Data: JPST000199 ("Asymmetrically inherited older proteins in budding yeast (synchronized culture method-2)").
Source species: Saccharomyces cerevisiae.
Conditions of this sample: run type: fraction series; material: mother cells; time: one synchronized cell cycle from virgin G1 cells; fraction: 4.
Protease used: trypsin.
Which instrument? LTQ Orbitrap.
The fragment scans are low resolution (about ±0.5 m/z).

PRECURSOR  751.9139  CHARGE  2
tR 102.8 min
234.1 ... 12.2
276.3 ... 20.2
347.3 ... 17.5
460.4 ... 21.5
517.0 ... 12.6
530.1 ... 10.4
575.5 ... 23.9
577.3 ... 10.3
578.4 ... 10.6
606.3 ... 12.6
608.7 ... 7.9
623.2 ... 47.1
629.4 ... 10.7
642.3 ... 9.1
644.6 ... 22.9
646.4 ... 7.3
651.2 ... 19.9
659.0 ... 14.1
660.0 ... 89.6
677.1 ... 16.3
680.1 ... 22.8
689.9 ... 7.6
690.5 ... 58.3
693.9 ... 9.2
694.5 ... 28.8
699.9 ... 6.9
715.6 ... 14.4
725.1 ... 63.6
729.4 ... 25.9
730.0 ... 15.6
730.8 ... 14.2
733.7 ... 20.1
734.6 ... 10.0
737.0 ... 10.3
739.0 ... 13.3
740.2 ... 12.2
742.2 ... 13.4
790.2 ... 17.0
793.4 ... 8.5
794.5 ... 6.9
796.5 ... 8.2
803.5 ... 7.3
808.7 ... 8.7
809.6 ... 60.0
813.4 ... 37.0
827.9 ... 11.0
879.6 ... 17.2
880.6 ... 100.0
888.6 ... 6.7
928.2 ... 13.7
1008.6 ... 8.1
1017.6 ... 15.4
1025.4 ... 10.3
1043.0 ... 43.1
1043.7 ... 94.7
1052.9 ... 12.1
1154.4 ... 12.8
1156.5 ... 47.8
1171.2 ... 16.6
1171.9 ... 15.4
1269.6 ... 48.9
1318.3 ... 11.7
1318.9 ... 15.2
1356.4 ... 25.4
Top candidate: AIFQYALDDIISK[Label:13C(6)], more likely than not, 80%; something unlisted, less likely, 20%
Observed mass: 1501.813 Da
Fragment matches:
234.1 ... 12.2 [unassigned]
276.3 ... 20.2 [unassigned]
347.3 ... 17.5 [unassigned]
460.4 ... 21.5 [b4+]
517.0 ... 12.6 [unassigned]
530.1 ... 10.4 [unassigned]
575.5 ... 23.9 [unassigned]
577.3 ... 10.3 [unassigned]
578.4 ... 10.6 [unassigned]
606.3 ... 12.6 [b5-NH3+]
608.7 ... 7.9 [unassigned]
623.2 ... 47.1 [b5+]
629.4 ... 10.7 [unassigned]
642.3 ... 9.1 [unassigned]
644.6 ... 22.9 [unassigned]
646.4 ... 7.3 [unassigned]
651.2 ... 19.9 [unassigned]
659.0 ... 14.1 [unassigned]
660.0 ... 89.6 [y11++]
677.1 ... 16.3 [unassigned]
680.1 ... 22.8 [unassigned]
689.9 ... 7.6 [unassigned]
690.5 ... 58.3 [unassigned]
693.9 ... 9.2 [unassigned]
694.5 ... 28.8 [b6+]
699.9 ... 6.9 [unassigned]
715.6 ... 14.4 [unassigned]
725.1 ... 63.6 [unassigned]
729.4 ... 25.9 [unassigned]
730.0 ... 15.6 [unassigned]
730.8 ... 14.2 [unassigned]
733.7 ... 20.1 [unassigned]
734.6 ... 10.0 [unassigned]
737.0 ... 10.3 [unassigned]
739.0 ... 13.3 [unassigned]
740.2 ... 12.2 [unassigned]
742.2 ... 13.4 [unassigned]
790.2 ... 17.0 [unassigned]
793.4 ... 8.5 [unassigned]
794.5 ... 6.9 [unassigned]
796.5 ... 8.2 [unassigned]
803.5 ... 7.3 [unassigned]
808.7 ... 8.7 [unassigned]
809.6 ... 60.0 [y7+]
813.4 ... 37.0 [unassigned]
827.9 ... 11.0 [unassigned]
879.6 ... 17.2 [unassigned]
880.6 ... 100.0 [y8+]
888.6 ... 6.7 [unassigned]
928.2 ... 13.7 [unassigned]
1008.6 ... 8.1 [unassigned]
1017.6 ... 15.4 [unassigned]
1025.4 ... 10.3 [unassigned]
1043.0 ... 43.1 [unassigned]
1043.7 ... 94.7 [y9+]
1052.9 ... 12.1 [unassigned]
1154.4 ... 12.8 [unassigned]
1156.5 ... 47.8 [unassigned]
1171.2 ... 16.6 [unassigned]
1171.9 ... 15.4 [y10+]
1269.6 ... 48.9 [unassigned]
1318.3 ... 11.7 [unassigned]
1318.9 ... 15.2 [y11+]
1356.4 ... 25.4 [unassigned]